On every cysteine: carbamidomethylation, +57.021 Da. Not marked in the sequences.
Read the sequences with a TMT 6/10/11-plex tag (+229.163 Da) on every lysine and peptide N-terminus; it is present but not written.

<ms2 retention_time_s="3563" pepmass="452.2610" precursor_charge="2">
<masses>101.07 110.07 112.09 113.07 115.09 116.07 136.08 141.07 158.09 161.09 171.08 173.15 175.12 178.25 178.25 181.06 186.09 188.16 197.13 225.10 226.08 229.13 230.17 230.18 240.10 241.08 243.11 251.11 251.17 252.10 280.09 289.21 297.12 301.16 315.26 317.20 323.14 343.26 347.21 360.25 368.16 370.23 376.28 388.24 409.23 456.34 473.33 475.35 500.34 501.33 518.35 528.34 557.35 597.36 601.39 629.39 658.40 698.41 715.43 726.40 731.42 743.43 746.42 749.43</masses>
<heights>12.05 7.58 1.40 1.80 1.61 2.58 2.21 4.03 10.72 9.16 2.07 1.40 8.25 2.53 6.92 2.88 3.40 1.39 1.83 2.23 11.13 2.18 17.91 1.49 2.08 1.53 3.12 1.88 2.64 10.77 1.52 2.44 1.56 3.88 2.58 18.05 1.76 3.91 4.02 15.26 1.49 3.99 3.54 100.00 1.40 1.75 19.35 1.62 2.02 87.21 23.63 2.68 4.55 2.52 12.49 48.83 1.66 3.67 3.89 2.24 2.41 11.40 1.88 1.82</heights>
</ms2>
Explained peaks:
388.24 b2
501.33 b3
629.39 b4
473.33 a3
317.20 b1
230.17 whole tag
360.25 a2
601.39 a4
101.07 immonium Q
743.43 b5
158.09 int NA-CO
161.09 y2
370.23 b2-H2O
715.43 a5
186.09 int NA
243.11 int QN
289.21 a1
726.40 b5-NH3
Match: SALQNAA
How sure: high
PTMs: only the fixed ones | Formula: C35[13C]4H67N10[15N]O13 | Monoisotopic mass: 902.5024 Da | Matched intensity: 70% | Cleavages seen: 5 of 6 | Species: Desulfitobacterium hafniense | Neutral mass: 902.507 Da | Stretches of unproven order: none

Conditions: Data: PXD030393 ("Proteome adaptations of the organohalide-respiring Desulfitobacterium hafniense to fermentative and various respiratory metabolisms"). organism=Desulfitobacterium hafniense DCB-2. Recorded for this sample: strain: DCB-2; material: cells; extract: OFF-Gel peptide fraction; fraction: 04. Proteolysis was carried out with trypsin. Spectra were recorded on Orbitrap Fusion Lumos using HCD fragmentation.